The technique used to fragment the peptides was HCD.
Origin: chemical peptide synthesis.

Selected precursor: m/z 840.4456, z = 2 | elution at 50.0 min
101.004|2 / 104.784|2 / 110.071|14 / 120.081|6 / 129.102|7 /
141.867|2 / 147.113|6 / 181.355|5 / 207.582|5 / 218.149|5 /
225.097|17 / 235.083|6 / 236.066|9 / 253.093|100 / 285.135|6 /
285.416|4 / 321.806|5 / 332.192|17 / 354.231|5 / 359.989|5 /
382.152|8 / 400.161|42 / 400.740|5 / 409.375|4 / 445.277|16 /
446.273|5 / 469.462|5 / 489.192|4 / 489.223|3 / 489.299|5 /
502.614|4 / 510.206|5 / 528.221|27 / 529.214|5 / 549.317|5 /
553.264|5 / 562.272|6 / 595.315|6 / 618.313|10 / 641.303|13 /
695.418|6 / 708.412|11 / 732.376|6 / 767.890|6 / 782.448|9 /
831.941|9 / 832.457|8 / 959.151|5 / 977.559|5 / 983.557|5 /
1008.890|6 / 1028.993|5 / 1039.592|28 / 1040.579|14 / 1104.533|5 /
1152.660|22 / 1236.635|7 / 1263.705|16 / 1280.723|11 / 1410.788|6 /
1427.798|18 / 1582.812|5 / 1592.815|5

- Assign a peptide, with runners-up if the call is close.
  DHFQLGSLSHLLNAK
Est. probability: 0.99
Other possibilities: none

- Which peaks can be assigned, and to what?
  {"b2": 253.093, "b3": 400.161, "y10": 1039.592, "b4": 528.221, "y13": 1427.798, "a2": 225.097, "y3": 332.192, "y4": 445.277, "y12-NH3": 1263.705, "immonium H": 110.071, "b5": 641.303, "y12": 1280.723, "b11 2+": 618.313, "y7": 782.448, "b3-H2O": 382.152, "y1-H2O": 129.102, "y6": 695.418, "immonium F": 120.081, "internal HF": 285.135, "b2-H2O": 235.083, "y1": 147.113, "y2": 218.149, "b4-H2O": 510.206}

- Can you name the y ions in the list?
  y1, y2, y3, y4, y6, y7, y10, y12 and y13.

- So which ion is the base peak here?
  m/z 253.093 is b2: the first 2 residues (DH), charge 1+.